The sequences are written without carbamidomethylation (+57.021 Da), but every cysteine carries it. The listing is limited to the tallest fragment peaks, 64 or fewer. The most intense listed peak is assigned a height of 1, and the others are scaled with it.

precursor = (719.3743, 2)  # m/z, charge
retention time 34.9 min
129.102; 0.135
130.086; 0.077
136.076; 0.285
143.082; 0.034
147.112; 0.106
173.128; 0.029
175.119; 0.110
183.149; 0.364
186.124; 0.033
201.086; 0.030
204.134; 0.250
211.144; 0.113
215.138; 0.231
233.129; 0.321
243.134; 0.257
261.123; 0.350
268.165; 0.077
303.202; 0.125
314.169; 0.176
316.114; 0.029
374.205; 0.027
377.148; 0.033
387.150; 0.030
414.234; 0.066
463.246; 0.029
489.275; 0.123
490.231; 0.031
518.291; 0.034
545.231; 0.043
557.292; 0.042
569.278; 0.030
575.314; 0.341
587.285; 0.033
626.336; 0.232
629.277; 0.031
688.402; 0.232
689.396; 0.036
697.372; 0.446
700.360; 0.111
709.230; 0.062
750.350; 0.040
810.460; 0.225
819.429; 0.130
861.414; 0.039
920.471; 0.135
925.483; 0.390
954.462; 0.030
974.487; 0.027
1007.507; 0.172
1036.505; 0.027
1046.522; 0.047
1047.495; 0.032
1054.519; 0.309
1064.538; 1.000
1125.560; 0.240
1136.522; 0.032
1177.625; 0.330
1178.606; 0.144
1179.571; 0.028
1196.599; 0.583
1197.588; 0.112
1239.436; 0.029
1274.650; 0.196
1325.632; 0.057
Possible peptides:
1. YPIGSTMIGSQVGK (confidence 0.99)
Modifications: none
Monoisotopic mass: 1436.7334 Da
Precursor error: +0.5 ppm
Explained intensity: 48%
Cleavages seen: 9 of 13
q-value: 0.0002
Taxon: Apis mellifera
Measured neutral mass: 1436.734 Da
Residues the ladder does not order: Y1-P2, G4-T6, S10-Q11
Peak assignments: 1064.538 = y(11) | 183.149 = PI-CO internal | 261.123 = b(2) | 575.314 = y(6) | 1177.625 = y(12) | 233.129 = a(2) | 136.076 = immonium Y | 204.134 = y(2) | 688.402 = y(7) | 129.102 = y(1)-H2O | 819.429 = y(8) | 303.202 = y(3) | 211.144 = PI internal | 147.112 = y(1) | 130.086 = y(1)-NH3 | 268.165 = PIG internal | 414.234 = y(4)-NH3 | 1046.522 = y(11)-H2O | 750.350 = b(7) | 518.291 = y(5) | 377.148 = GSTM internal | 186.124 = y(2)-H2O | 587.285 = PIGSTM internal | 374.205 = b(3)
Probable co-eluting peptide: IEAAEDIAHNLSR/2 at m/z 719.87, with 175.119 = y(1) | 243.134 = b(2) | 314.169 = b(3) | 489.275 = y(4) | 626.336 = y(5) | 629.277 = b(6) | 697.372 = y(6) | 810.460 = y(7) | 925.483 = y(8) | 1054.519 = y(9) | 1125.560 = y(10) | 1196.599 = y(11)

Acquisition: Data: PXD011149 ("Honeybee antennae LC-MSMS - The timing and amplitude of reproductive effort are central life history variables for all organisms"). Source species: Apis mellifera. Proteins were subjected to digestion with trypsin. Measurements were performed with Q Exactive as the instrument.